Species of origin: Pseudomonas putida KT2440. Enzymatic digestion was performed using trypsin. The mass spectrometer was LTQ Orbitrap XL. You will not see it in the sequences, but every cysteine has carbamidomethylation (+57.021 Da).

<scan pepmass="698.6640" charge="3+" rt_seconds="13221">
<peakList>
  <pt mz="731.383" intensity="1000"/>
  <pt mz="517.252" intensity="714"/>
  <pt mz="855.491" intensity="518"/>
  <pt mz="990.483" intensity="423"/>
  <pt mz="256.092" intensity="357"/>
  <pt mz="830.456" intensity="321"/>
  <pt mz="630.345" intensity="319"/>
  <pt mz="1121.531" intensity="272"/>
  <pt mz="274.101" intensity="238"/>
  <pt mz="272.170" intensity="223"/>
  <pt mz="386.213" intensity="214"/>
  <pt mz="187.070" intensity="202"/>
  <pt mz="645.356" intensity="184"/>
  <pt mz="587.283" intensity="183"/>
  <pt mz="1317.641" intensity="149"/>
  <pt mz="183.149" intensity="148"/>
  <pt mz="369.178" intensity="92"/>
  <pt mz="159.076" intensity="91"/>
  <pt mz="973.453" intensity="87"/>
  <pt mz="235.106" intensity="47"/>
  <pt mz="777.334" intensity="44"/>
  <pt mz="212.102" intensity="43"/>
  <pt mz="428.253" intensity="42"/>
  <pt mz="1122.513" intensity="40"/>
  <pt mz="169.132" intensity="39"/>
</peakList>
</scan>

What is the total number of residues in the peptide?
Residue count: 19.

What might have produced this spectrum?
DASLGGEFPVMCVTLMNPR 0.99

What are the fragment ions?
159.076 [a(2)], 187.070 [b(2)], 212.102 [int. NP], 256.092 [b(3)-18], 272.170 [y(2)], 274.101 [b(3)], 369.178 [b(4)-18], 386.213 [y(3)], 517.252 [y(4)], 731.383 [y(6)], 777.334 [b(8)], 830.456 [y(7)], 973.453 [b(10)], 990.483 [y(8)], 1121.531 [y(9)], 1317.641 [y(11)]

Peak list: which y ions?
y2, y3, y4, y6, y7, y8, y9 and y11.

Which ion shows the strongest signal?
The ion y(6) gives the peak at m/z 731.383; it corresponds to the last 6 residues (TLMNPR), charge 1+.

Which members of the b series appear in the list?
b2, b3, b8 and b10.